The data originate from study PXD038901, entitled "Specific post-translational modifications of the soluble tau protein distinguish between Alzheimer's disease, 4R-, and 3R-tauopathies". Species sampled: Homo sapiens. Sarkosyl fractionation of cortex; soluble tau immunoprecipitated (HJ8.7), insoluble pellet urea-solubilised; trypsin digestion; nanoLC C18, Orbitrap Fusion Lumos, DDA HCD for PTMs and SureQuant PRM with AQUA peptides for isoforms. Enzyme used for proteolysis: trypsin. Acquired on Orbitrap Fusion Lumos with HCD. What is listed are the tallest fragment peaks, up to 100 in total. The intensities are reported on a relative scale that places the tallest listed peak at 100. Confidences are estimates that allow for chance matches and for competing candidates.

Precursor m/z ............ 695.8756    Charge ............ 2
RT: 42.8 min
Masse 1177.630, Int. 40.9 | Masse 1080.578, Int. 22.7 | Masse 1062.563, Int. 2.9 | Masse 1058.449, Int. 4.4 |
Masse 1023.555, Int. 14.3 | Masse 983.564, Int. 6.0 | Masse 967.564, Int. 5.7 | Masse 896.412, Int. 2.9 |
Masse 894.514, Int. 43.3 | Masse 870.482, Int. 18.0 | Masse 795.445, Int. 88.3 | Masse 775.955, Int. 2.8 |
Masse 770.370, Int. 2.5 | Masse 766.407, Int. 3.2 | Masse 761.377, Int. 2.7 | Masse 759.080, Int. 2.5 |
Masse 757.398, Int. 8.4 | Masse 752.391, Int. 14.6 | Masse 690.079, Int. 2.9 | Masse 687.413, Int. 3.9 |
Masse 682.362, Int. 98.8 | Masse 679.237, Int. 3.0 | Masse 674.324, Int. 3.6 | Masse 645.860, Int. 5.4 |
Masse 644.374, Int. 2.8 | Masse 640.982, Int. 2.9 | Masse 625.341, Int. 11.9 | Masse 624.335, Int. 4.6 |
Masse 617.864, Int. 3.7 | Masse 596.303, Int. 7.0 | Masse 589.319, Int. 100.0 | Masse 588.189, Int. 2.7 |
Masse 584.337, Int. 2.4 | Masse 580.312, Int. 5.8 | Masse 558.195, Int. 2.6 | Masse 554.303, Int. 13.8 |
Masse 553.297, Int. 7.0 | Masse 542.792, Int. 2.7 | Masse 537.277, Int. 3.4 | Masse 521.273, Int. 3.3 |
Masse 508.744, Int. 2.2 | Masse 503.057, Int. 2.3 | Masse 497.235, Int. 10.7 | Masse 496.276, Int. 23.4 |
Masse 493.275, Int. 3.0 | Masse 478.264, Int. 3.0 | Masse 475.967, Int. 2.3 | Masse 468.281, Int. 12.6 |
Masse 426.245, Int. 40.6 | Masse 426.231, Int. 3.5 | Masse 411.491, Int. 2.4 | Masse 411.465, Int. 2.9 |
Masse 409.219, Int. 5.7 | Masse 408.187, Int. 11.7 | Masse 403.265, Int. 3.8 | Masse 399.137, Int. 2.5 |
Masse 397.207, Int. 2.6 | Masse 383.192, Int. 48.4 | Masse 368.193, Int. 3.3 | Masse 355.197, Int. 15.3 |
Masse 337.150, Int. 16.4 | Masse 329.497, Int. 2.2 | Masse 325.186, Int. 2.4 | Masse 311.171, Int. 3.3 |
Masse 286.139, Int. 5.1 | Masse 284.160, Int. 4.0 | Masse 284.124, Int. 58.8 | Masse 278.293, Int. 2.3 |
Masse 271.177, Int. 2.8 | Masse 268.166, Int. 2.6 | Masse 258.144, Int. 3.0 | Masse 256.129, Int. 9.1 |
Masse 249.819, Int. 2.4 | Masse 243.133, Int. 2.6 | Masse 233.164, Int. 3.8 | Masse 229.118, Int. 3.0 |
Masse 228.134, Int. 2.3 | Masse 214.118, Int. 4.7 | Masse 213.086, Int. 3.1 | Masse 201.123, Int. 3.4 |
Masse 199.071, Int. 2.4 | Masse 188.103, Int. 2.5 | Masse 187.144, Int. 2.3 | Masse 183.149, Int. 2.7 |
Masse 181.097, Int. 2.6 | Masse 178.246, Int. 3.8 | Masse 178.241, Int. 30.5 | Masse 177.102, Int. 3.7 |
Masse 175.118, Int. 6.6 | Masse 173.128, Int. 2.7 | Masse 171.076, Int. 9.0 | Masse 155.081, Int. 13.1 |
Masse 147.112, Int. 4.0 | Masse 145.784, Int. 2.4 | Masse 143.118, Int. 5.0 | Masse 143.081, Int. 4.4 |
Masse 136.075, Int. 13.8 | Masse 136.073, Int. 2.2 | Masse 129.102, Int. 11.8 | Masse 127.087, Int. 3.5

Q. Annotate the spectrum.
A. 175.118 -> y(1) +R | 426.245 -> y(4) +PGP | 554.303 -> y(5) +Q | 625.341 -> y(6) +A | 682.362 -> y(7) +G | 795.445 -> y(8) +L | 894.514 -> y(9) +V | 1023.555 -> y(10) +E | 1080.578 -> y(11) +G | 1177.630 -> y(12) +P | 589.319 -> y(12)++ | 645.860 -> y(13)++ +L | 214.118 -> b(2) +[Carbamyl]-GL | 311.171 -> b(3) +P | 368.193 -> b(4) +G | 497.235 -> b(5) +E | 596.303 -> b(6) +V | 766.407 -> b(8) +LG | 1062.563 -> b(11) +AQP | 409.219 -> y(4)-NH3 | 537.277 -> y(5)-NH3 | 580.312 -> y(12)-H2O++ | 127.087 -> int(PG-CO) | 155.081 -> int(PG) | 201.123 -> int(EV-CO) | 229.118 -> int(EV) | 268.166 -> int(LPG) | 284.124 -> int(PGE) | 286.139 -> int(GEV) | 383.192 -> int(PGEV) | 397.207 -> int(LPGE) | 496.276 -> int(PGEVL) | 553.297 -> int(PGEVLG)

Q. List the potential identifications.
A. [Carbamyl]-GLPGEVLGAQPGPR [highly likely]